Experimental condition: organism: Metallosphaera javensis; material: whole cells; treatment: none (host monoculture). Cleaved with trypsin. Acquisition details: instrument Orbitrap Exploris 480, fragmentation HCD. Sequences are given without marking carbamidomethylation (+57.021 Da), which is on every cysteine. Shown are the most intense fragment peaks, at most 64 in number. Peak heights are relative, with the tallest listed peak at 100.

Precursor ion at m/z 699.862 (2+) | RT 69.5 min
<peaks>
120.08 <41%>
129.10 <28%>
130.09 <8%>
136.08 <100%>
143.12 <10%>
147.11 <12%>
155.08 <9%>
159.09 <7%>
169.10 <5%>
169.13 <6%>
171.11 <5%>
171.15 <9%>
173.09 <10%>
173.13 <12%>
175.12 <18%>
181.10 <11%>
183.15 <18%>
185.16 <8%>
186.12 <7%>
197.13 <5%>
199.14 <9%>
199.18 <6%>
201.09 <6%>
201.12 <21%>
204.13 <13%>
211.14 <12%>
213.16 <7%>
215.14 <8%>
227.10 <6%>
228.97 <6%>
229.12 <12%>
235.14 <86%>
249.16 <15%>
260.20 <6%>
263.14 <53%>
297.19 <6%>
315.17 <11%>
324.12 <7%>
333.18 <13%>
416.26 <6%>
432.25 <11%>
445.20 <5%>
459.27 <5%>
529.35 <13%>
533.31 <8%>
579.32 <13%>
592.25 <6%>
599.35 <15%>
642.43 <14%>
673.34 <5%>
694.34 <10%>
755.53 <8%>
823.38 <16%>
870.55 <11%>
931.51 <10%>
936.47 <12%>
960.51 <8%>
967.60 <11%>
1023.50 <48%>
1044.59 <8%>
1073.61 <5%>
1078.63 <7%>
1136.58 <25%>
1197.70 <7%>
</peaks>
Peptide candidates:
1. VYLSVEDFIEGK | confident
Calculated monoisotopic mass: 1397.7078 Da | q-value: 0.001
Explained peaks: 120.08 imm(F), 129.10 y1-H2O, 130.09 y1-NH3, 136.08 imm(Y), 147.11 y1, 173.13 internal LS-CO, 186.12 y2-H2O, 201.12 internal LS, 204.13 y2, 229.12 internal VE, 235.14 a2, 263.14 b2, 315.17 y3-H2O, 333.18 y3, 936.47 y8, 1023.50 y9, 1136.58 y10